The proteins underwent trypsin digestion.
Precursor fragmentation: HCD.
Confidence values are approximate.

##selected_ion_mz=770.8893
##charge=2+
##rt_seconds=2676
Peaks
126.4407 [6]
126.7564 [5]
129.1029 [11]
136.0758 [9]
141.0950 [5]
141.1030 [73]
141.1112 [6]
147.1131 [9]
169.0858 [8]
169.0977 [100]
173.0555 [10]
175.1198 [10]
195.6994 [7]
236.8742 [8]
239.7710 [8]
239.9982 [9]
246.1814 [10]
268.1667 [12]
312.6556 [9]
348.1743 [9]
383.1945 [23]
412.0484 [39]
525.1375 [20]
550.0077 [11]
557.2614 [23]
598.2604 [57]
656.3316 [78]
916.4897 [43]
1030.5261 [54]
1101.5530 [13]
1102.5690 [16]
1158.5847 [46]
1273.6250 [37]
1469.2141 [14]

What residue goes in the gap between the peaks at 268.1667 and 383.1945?
The gap comes to 115.0278. The residue that fits is aspartate (D), residue mass 115.0269.

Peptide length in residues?
Its length is 14 residues.

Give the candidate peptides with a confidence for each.
PAVDGANFIVNHMR
Probability: 0.99
Other contenders: none

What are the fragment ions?
141.1030 (a2), 169.0977 (b2), 173.0555 (internal DG), 175.1198 (y1), 268.1667 (b3), 383.1945 (b4), 557.2614 (y4), 656.3316 (y5), 916.4897 (y7), 1030.5261 (y8), 1101.5530 (y9), 1158.5847 (y10), 1273.6250 (y11)

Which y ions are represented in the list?
y1, y4, y5, y7, y8, y9, y10 and y11.

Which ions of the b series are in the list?
b2, b3 and b4.

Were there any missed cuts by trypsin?
None present.

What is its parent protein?
Acetylcholine receptor subunit delta (CHRND, Q07001), residues 437 to 450.